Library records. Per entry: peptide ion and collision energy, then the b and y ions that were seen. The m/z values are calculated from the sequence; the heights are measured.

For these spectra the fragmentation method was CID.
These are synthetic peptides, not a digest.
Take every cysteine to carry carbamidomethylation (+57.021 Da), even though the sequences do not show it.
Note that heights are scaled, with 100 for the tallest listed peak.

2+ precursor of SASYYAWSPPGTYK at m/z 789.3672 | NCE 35
246.108/1 <b3>;
310.176/2 <y2>;
375.195/1 <y7²⁺>;
409.172/1 <b4>;
411.224/1 <y3>;
468.235/1 <y8²⁺>;
468.245/1 <y4>;
503.753/1 <y9²⁺>;
565.298/4 <y5>;
572.235/5 <b5>;
585.285/1 <y10²⁺>;
643.272/8 <b6>;
662.351/100 <y6>;
666.817/2 <y11²⁺>;
710.333/4 <y12²⁺>;
745.851/1 <y13²⁺>;
749.383/64 <y7>;
829.352/15 <b7>;
916.384/36 <b8>;
935.462/37 <y8>;
1006.499/25 <y9>;
1013.436/2 <b9>;
1110.489/1 <b10>;
1167.510/1 <b11>;
1169.563/12 <y10>;
1268.558/6 <b12>;
1332.626/1 <y11>;
1419.658/1 <y12>;
1431.622/3 <b13>

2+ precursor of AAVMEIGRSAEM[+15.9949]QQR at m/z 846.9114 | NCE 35
242.150/1 <b3>;
303.178/3 <y2>;
373.190/2 <b4>;
414.723/5 <b8²⁺>;
431.236/6 <y3>;
458.239/2 <b9²⁺>;
502.233/9 <b5>;
511.246/1 <y8²⁺>;
539.757/2 <y9²⁺>;
558.279/3 <b11²⁺>;
578.271/29 <y4>;
596.299/24 <y10²⁺>;
615.317/7 <b6>;
631.797/1 <b12²⁺>;
660.820/3 <y11²⁺>;
672.339/3 <b7>;
695.826/2 <b13²⁺>;
707.314/5 <y5>;
726.340/2 <y12²⁺>;
775.874/5 <y13²⁺>;
778.351/8 <y6>;
811.393/8 <y14²⁺>;
828.440/54 <b8>;
865.383/11 <y7>;
915.472/9 <b9>;
986.509/11 <b10>;
1021.484/1 <y8>;
1078.506/1 <y9>;
1115.551/100 <b11>;
1191.590/1 <y10>;
1262.587/7 <b12>;
1320.632/1 <y11>;
1390.645/5 <b13>;
1518.704/15 <b14>

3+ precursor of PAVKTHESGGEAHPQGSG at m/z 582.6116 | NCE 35
169.097/3 <b2>;
220.093/1 <y3>;
249.158/1 <b5²⁺>;
268.166/4 <b3>;
317.687/4 <b6²⁺>;
327.154/1 <y7²⁺>;
348.151/1 <y4>;
382.208/27 <b7²⁺>;
396.261/2 <b4>;
420.186/1 <y9²⁺>;
425.725/20 <b8²⁺>;
445.204/58 <y5>;
448.696/1 <y10²⁺>;
454.235/10 <b9²⁺>;
482.746/6 <b10²⁺>;
492.212/3 <y11²⁺>;
497.308/2 <b5>;
547.267/20 <b11²⁺>;
556.734/4 <y12²⁺>;
582.786/1 <b12²⁺>;
625.263/4 <y13²⁺>;
634.367/14 <b6>;
651.315/100 <b13²⁺>;
653.300/14 <y7>;
675.787/9 <y14²⁺>;
699.842/4 <b14²⁺>;
739.835/18 <y15²⁺>;
763.410/13 <b7>;
763.871/13 <b15²⁺>;
782.343/4 <y8>;
789.369/55 <y16²⁺>;
792.382/8 <b16²⁺>;
824.887/32 <y17²⁺>;
835.898/3 <b17²⁺>;
839.364/8 <y9>;
850.442/1 <b8>;
896.386/16 <y10>;
907.463/1 <b9>;
964.485/1 <b10>;
983.418/18 <y11>;
1093.527/1 <b11>;
1112.460/3 <y12>;
1164.564/3 <b12>;
1249.519/1 <y13>;
1301.623/1 <b13>;
1350.567/1 <y14>

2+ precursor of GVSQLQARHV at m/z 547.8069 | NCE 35
157.097/1 <b2>;
244.129/3 <b3>;
255.145/14 <y2>;
362.217/3 <y6²⁺>;
372.188/3 <b4>;
411.246/29 <y3>;
420.738/11 <b8²⁺>;
426.246/9 <y7²⁺>;
469.762/93 <y8²⁺>;
482.283/37 <y4>;
485.272/8 <b5>;
489.267/100 <b9²⁺>;
519.296/5 <y9²⁺>;
610.342/57 <y5>;
613.330/4 <b6>;
684.367/6 <b7>;
723.426/40 <y6>;
840.469/40 <b8>;
851.485/7 <y7>;
938.517/13 <y8>;
977.528/3 <b9>;
1037.585/1 <y9>

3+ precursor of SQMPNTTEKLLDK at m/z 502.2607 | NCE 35
147.113/1 <y1>;
188.116/1 <y3²⁺>;
216.098/17 <b2>;
262.140/1 <y2>;
308.705/1 <y5²⁺>;
347.138/4 <b3>;
373.226/1 <y6²⁺>;
375.224/1 <y3>;
444.191/1 <b4>;
488.308/1 <y4>;
531.295/1 <y9²⁺>;
558.234/1 <b5>;
579.822/30 <y10²⁺>;
616.403/1 <y5>;
622.321/1 <b11²⁺>;
645.342/100 <y11²⁺>;
659.282/1 <b6>;
679.835/1 <b12²⁺>;
709.371/1 <y12²⁺>;
745.445/1 <y6>;
760.329/1 <b7>;
846.493/1 <y7>;
889.372/1 <b8>;
947.541/1 <y8>;
1061.584/1 <y9>;
1158.636/1 <y10>;
1289.677/1 <y11>

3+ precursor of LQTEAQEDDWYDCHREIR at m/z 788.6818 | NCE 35
242.150/13 <b2>;
287.177/1 <y4²⁺>;
288.203/7 <y2>;
343.198/6 <b3>;
417.246/1 <y3>;
435.722/16 <y6²⁺>;
472.240/3 <b4>;
493.235/3 <y7²⁺>;
543.277/3 <b5>;
573.347/1 <y4>;
574.767/3 <y8²⁺>;
667.807/35 <y9²⁺>;
671.336/2 <b6>;
710.406/1 <y5>;
725.320/27 <y10²⁺>;
782.833/3 <y11²⁺>;
800.378/1 <b7>;
847.355/34 <y12²⁺>;
870.436/5 <y6>;
896.349/1 <b14²⁺>;
911.384/43 <y13²⁺>;
915.405/1 <b8>;
946.903/83 <y14²⁺>;
974.400/1 <b15²⁺>;
985.463/1 <y7>;
1011.424/100 <y15²⁺>;
1030.432/14 <b9>;
1038.921/12 <b16²⁺>;
1095.463/2 <b17²⁺>;
1125.977/4 <y17²⁺>;
1148.527/1 <y8>;
1216.512/1 <b10>;
1334.606/1 <y9>;
1379.575/1 <b11>;
1449.633/1 <y10>;
1494.602/1 <b12>;
1791.692/1 <b14>

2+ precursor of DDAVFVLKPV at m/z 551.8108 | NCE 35
215.139/60 <y2>;
231.061/1 <b2>;
278.197/1 <y5²⁺>;
302.098/5 <b3>;
343.234/16 <y3>;
351.731/1 <y6²⁺>;
401.167/10 <b4>;
401.265/10 <y7²⁺>;
436.784/1 <y8²⁺>;
444.745/1 <b8²⁺>;
456.318/5 <y4>;
493.271/5 <b9²⁺>;
555.386/1 <y5>;
647.304/10 <b6>;
702.455/18 <y6>;
760.388/37 <b7>;
801.523/1 <y7>;
872.560/1 <y8>;
888.483/100 <b8>;
985.535/1 <b9>;
987.587/1 <y9>

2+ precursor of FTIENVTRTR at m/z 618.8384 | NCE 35
175.119/5 <y1>;
249.123/17 <b2>;
276.167/21 <y2>;
316.696/4 <y5²⁺>;
362.207/2 <b3>;
373.717/100 <y6²⁺>;
432.268/5 <y3>;
438.238/12 <y7²⁺>;
481.259/2 <b8²⁺>;
491.250/14 <b4>;
494.780/34 <y8²⁺>;
533.315/23 <y4>;
545.304/27 <y9²⁺>;
605.293/6 <b5>;
632.384/8 <y5>;
704.361/11 <b6>;
746.427/20 <y6>;
805.409/2 <b7>;
875.469/13 <y7>;
961.510/22 <b8>;
988.553/6 <y8>;
1062.558/25 <b9>;
1089.601/1 <y9>

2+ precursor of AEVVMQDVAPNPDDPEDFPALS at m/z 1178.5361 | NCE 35
387.224/5 <y4>;
399.224/1 <b4>;
530.264/1 <b5>;
534.292/2 <y5>;
649.319/1 <y6>;
658.323/3 <b6>;
773.350/5 <b7>;
778.362/1 <y7>;
872.418/27 <b8>;
875.415/9 <y8>;
943.455/69 <b9>;
990.441/10 <y9>;
1040.508/2 <b10>;
1105.468/1 <y10>;
1154.551/28 <b11>;
1202.521/26 <y11>;
1251.604/1 <b12>;
1316.564/2 <y12>;
1366.631/12 <b13>;
1413.617/100 <y13>;
1481.658/10 <b14>;
1484.654/45 <y14>;
1578.710/1 <b15>;
1583.722/2 <y15>;
1698.749/3 <y16>;
1707.753/2 <b16>;
1822.780/4 <b17>;
1826.808/1 <y17>;
1957.848/2 <y18>;
1969.848/22 <b18>